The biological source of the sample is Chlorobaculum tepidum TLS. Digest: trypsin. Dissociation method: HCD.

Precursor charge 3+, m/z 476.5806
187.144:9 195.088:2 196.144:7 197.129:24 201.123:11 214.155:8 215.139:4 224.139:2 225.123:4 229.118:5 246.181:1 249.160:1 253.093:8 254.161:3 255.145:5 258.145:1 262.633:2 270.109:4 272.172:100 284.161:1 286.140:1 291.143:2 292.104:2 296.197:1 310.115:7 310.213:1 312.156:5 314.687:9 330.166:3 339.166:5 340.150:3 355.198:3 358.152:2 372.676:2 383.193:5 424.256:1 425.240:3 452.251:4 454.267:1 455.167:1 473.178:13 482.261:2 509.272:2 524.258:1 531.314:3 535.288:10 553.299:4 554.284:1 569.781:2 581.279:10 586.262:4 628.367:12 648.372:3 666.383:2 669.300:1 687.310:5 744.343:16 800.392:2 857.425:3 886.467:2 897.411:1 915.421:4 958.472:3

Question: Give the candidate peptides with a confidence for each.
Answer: QIDLTIYGHDPR 0.99

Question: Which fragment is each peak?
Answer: 272.172 [y2], 524.258 [y4], 262.633 [y4++], 581.279 [y5], 291.143 [y5++], 744.343 [y6], 372.676 [y6++], 857.425 [y7], 958.472 [y8], 254.161 [y2-H2O], 255.145 [y2-NH3], 224.139 [b2-H2O], 225.123 [b2-NH3], 339.166 [b3-H2O], 340.150 [b3-NH3], 452.251 [b4-H2O], 553.299 [b5-H2O], 554.284 [b5-NH3], 666.383 [b6-H2O], 886.467 [b8-H2O], 569.781 [b10-H2O++], 214.155 [a2], 187.144 [internal-LT-CO], 195.088 [internal-GH], 197.129 [internal-LT-H2O], 201.123 [internal-ID-CO], 215.139 [internal-LT], 229.118 [internal-ID], 253.093 [internal-HD], 310.115 [internal-GHD], 312.156 [internal-DLT-H2O], 330.166 [internal-DLT], 358.152 [internal-YGH], 473.178 [internal-YGHD]

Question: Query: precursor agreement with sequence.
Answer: Error -0.4 ppm vs. calculated m/z 476.5808.